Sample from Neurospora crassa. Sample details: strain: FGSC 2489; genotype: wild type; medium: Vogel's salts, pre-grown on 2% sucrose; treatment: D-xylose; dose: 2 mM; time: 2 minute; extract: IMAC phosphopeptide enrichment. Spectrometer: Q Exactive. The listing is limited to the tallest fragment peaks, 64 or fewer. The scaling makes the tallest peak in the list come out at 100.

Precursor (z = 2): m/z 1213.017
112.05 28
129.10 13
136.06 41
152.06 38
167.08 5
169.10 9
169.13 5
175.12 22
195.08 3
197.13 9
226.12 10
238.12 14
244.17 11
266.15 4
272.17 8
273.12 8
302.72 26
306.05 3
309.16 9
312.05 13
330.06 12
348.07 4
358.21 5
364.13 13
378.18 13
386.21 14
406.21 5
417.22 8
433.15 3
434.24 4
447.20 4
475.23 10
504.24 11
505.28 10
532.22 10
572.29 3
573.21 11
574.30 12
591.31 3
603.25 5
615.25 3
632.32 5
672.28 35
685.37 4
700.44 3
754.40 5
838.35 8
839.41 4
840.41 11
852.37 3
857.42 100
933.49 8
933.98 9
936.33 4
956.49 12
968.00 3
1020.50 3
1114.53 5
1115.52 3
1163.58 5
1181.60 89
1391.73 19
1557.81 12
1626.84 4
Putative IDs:
- VPS(ph)PAAS(ph)PS(ph)PIPQVPQQSGGQR - 99%
Modified residues: phosphorylation on S3, phosphorylation on S7 and phosphorylation on S9; Neutral mass: 2424.019 Da
Ions assigned: [(169.10, "internal PA"), (169.13, "a2"), (175.12, "y1"), (197.13, "b2"), (226.12, "internal PQ"), (266.15, "b3-H3PO4"), (273.12, "internal QSG"), (364.13, "b3"), (417.22, "y4"), (433.15, "internal PS(ph)PA"), (434.24, "b5-H3PO4"), (504.24, "y5"), (505.28, "b6-H3PO4"), (532.22, "b5"), (591.31, "y11++"), (603.25, "b6"), (632.32, "y6"), (672.28, "b7-H3PO4"), (839.41, "y8-H2O"), (840.41, "y8-NH3"), (857.42, "y8"), (936.33, "b9-H3PO4"), (956.49, "y9"), (1163.58, "y11-H2O"), (1181.60, "y11"), (1391.73, "y13"), (1557.81, "y15-H3PO4")]